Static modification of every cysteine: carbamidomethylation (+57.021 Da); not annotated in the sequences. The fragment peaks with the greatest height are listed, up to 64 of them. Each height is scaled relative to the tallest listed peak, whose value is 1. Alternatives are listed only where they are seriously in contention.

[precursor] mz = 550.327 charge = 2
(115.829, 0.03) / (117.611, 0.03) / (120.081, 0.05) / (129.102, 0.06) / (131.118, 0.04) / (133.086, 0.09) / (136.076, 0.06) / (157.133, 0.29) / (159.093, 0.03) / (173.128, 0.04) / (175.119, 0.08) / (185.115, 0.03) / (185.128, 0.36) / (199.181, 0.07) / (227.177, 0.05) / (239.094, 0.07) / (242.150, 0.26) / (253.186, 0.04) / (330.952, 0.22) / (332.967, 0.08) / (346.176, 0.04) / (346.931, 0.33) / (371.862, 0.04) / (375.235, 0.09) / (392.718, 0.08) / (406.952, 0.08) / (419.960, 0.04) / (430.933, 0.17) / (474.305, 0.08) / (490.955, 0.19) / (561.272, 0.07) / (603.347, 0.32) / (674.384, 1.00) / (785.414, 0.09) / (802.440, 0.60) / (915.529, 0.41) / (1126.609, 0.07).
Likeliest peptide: ALLQAEVLSR [confident, 99%]
Elemental formula: C48H86N14O15
Neutral mass: 1098.639 Da
Order not shown by the fragments: A1-L2, L8-S9
Peak labels:
674.384,y6
802.440,y7
915.529,y8
185.128,b2
603.347,y5
157.133,a2
242.150,int(LQ)
785.414,y7-NH3
375.235,y3
392.718,y7-H2O++
474.305,y4
175.119,y1
199.181,int(LL-CO)
227.177,int(LL)

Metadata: The biological source of the sample is Homo sapiens. Fragmentation method: HCD.